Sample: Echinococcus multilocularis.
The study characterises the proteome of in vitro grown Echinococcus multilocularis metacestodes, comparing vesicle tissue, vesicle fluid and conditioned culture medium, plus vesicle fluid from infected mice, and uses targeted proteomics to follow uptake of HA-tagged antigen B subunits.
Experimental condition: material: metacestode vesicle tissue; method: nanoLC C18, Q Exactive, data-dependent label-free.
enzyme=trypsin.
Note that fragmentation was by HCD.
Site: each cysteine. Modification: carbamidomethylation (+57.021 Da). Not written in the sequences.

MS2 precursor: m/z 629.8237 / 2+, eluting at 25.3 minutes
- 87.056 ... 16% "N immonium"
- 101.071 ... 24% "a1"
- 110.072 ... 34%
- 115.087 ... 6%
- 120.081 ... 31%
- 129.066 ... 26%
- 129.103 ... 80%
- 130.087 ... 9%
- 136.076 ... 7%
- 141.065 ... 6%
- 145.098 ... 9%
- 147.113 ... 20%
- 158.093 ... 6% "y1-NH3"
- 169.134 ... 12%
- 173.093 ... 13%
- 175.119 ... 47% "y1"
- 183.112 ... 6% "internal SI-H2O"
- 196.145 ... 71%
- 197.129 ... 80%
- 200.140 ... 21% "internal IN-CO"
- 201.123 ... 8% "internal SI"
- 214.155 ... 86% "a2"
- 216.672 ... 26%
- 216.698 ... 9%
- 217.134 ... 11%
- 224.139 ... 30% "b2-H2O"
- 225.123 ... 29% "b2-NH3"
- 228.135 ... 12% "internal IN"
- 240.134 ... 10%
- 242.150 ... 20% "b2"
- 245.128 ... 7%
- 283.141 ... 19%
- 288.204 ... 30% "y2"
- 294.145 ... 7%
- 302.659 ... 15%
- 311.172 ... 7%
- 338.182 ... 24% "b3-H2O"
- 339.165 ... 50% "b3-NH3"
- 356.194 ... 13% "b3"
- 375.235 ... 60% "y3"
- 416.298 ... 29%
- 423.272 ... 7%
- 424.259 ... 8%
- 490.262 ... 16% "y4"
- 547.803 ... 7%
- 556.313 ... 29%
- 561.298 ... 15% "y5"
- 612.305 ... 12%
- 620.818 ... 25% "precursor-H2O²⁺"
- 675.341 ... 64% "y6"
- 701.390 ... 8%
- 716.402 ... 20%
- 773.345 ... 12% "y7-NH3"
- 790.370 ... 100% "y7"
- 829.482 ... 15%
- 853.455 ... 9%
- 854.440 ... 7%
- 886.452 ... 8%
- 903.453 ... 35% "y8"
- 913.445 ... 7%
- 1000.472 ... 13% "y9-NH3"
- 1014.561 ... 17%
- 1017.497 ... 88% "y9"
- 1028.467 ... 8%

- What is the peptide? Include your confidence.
  #1 QINIDNADSIR - 99%

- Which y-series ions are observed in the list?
  y1, y2, y3, y4, y5, y6, y7, y8 and y9.

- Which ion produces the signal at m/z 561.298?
  The peak at m/z 561.298 comes from y5, that is, the last 5 residues (ADSIR), charge 1+.

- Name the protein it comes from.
  Glutamate dehydrogenase (A0A068Y8H1), residues 354 to 364.

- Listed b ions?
  b2 and b3.